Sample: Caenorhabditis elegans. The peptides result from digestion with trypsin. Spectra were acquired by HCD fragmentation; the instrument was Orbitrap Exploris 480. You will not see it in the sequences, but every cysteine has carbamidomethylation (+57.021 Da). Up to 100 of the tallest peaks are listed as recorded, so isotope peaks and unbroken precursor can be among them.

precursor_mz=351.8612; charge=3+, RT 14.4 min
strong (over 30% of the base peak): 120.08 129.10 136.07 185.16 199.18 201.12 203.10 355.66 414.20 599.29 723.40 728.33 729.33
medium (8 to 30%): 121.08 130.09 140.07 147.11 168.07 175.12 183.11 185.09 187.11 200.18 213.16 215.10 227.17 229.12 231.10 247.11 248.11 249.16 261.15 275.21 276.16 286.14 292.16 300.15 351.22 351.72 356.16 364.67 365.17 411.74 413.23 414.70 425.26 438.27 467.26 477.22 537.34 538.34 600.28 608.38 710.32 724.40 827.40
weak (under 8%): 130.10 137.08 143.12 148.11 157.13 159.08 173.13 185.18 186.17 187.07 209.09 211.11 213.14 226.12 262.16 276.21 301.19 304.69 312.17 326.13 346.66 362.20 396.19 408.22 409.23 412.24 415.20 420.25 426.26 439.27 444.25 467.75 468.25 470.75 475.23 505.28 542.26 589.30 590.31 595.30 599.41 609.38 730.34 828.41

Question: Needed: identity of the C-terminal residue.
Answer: Arginine (R).

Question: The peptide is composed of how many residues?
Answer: Peptide length = 9 residues.

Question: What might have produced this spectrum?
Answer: {"ILVEGEHTR": "very strong, 99%"}

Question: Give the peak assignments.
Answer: {"175.12": "y1", "199.18": "a2", "200.18": "a2 iso1", "227.17": "b2", "276.16": "y2", "286.14": "internal-VEG", "300.15": "y5^2+", "355.66": "y6-H2O^2+", "356.16": "y6-H2O^2+ iso1", "364.67": "y6^2+", "365.17": "y6^2+ iso1", "396.19": "y3-NH3", "413.23": "y3", "414.20": "y7^2+", "414.70": "y7^2+ iso1", "415.20": "y7^2+ iso2", "470.75": "y8^2+", "542.26": "y4", "599.29": "y5", "710.32": "y6-H2O", "728.33": "y6", "729.33": "y6 iso1", "730.34": "y6 iso2", "827.40": "y7"}